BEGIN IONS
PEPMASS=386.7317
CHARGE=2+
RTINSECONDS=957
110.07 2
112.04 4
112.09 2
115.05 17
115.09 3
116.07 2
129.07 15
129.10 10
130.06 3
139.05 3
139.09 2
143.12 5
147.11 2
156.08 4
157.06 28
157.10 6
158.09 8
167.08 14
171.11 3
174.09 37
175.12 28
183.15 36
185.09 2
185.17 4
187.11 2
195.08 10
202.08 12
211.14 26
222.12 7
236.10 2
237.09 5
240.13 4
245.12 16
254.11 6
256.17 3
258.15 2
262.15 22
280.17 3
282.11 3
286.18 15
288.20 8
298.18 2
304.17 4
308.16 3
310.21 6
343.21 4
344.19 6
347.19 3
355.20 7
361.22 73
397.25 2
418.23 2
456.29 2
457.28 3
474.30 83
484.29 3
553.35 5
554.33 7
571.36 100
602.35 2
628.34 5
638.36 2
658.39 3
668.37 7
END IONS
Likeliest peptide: VAALAAEK (confidence 0.90)
Modified residues: none | Molecular formula: C34H61N9O11 | Monoisotopic mass: 771.4491 Da | Backbone bonds with an ion: 4 of 7 | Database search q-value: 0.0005 | Protein: Periplakin (Ppl, Q9R269) | Taxon: Mus musculus | Precursor neutral mass: 771.449 Da
Peak annotations:
129.10,y1-H2O
143.12,a2
171.11,b2
347.19,y3
602.35,y6
258.15,y2-H2O
147.11,y1
418.23,y4
Likely co-fragmented peptide: NSPLVSR, 2+, precursor 386.72. Ions: y1 175.12, b2 202.08, y2 262.15, y3 361.22, y4 474.30, y5 571.36, y6 658.39

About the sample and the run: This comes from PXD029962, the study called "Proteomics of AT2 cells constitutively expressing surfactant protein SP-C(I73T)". Sample organism: Mus musculus. Conditions of this sample: strain: C57BL/6J; material: isolated lung alveolar type 2 cells; genotype: Sftpc I73T knock-in with Emc3 deletion in AT2 cells (I73T/CreERT;Emc3 flox/flox). The sample was digested using trypsin. These are HCD spectra acquired on Q Exactive HF.